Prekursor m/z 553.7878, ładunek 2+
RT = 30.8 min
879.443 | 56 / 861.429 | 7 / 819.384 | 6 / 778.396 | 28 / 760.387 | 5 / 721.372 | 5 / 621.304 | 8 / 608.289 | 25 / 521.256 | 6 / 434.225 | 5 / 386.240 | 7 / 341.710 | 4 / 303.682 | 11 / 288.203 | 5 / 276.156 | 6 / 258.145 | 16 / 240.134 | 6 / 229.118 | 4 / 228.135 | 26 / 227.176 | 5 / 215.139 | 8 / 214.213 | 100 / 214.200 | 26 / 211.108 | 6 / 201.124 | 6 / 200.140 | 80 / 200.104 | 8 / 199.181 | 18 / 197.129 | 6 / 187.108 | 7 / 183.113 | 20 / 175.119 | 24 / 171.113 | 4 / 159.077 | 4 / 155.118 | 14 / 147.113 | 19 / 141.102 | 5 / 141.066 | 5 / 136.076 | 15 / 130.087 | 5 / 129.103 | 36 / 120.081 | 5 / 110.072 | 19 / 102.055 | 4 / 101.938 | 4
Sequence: NLTGLSSGTEK
Confidence: 99%
Modified residues: none | Molecular formula: C45H79N13O19 | Monoisotopic mass: 1105.5615 Da | Mass error: -0.4 ppm | Backbone bonds with an ion: 8 of 10 | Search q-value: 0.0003
Interpreted peaks: 200.140: a2, 879.443: y9, 129.103: y1-H2O, 778.396: y8, 228.135: b2, 608.289: y6, 183.113: internal LS-H2O, 147.113: y1, 258.145: y2-H2O, 215.139: internal LT, 861.429: y9-H2O, 201.124: internal LS, 521.256: y5, 197.129: internal LT-H2O, 211.108: b2-NH3, 276.156: y2, 434.225: y4, 721.372: y7, 760.387: y8-H2O, 141.066: internal TG-H2O, 130.087: y1-NH3, 171.113: internal GL, 102.055: immonium E, 159.077: internal TG

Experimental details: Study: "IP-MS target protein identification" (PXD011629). Antibody cross-linked to CNBr-activated Sepharose 4B, pull-down from membrane or nuclear extracts; target band excised from Coomassie-stained SDS-PAGE, in-gel digested; LC-MS/MS on Q Exactive or LTQ Orbitrap Velos. Conditions of this sample: material: SDS-PAGE gel band of immunoprecipitate; treatment: immunoprecipitation with monoclonal antibody; extract: antibody pull-down, in-gel digest. Proteins were subjected to digestion with trypsin. Fragmentation = HCD.